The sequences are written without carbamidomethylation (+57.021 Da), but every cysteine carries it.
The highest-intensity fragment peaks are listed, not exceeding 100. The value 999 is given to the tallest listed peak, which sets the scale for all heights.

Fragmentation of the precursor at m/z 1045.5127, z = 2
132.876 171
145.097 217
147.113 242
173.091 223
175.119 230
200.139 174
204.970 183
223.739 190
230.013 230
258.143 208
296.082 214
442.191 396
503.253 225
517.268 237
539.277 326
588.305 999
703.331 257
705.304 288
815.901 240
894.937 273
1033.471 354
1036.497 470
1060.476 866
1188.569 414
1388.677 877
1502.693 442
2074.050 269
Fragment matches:
* 147.113 = y1
* 517.268 = y5
* 588.305 = y6
* 703.331 = y7
* 1060.476 = y10
* 1188.569 = y11
* 1388.677 = y13
* 815.901 = y15^2+
* 894.937 = y17^2+
* 173.091 = b2
* 1502.693 = b14
* 200.139 = y2-18
* 442.191 = b5-18
* 145.097 = a2
* 1036.497 = prec-18^2+
Rank 1: TAESALESLKDEIDAANNAK
Certainty: highly likely
Next best: none found
PTMs: none
Molecular formula: C86H144N24O36
Calculated mass: 2089.0175 Da
Precursor mass error: -3.2 ppm
Intensity explained: 69%
Bond coverage: 10 of 19
Measured neutral mass: 2089.011 Da
Order not shown by the fragments: T1-A2, S4-A5, L6-E7, S8-L9, D11-I13, A16-A19

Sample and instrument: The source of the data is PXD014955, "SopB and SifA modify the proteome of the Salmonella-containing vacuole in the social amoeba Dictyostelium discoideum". The study's record names Dictyostelium discoideum and Salmonella enterica subsp. enterica serovar Typhimurium str. 14028S. Conditions of this sample: fraction: gel slice 2. The peptides result from digestion with trypsin. Setup: Q Exactive, HCD.